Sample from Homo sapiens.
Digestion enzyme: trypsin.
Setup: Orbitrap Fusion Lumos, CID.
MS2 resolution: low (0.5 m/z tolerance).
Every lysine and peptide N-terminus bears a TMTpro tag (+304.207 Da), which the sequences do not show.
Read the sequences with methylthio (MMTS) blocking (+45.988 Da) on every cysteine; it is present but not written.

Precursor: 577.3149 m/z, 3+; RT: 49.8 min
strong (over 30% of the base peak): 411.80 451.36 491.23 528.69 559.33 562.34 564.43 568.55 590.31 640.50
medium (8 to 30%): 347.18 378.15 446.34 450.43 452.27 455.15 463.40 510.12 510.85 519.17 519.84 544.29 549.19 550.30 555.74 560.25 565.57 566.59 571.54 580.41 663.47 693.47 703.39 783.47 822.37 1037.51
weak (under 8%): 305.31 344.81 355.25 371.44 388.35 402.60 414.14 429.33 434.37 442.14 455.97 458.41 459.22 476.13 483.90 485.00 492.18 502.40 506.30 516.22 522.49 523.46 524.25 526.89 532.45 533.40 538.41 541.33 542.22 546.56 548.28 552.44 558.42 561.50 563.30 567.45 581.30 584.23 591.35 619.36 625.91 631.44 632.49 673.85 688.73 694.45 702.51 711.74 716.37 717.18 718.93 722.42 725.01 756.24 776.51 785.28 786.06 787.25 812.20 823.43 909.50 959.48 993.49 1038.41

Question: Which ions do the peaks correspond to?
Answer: 347.18 y3^2+ or b3^2+; 451.36 y1; 452.27 y1 isotope; 455.15 b5^2+ or y5^2+; 519.17 y6^2+ or b6^2+; 544.29 b2-H2O; 562.34 b2; 563.30 b2 isotope; 571.54 precursor-H2O^3+; 580.41 y2; 581.30 y2 isotope; 640.50 b8^2+; 693.47 y3; 694.45 y3 isotope; 822.37 b4; 823.43 b4 isotope; 909.50 b5; 1037.51 b6 or y6

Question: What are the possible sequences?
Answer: EQMESQLEK
Probability correct: 99%

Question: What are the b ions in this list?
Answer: b2, b4, b5 and b8.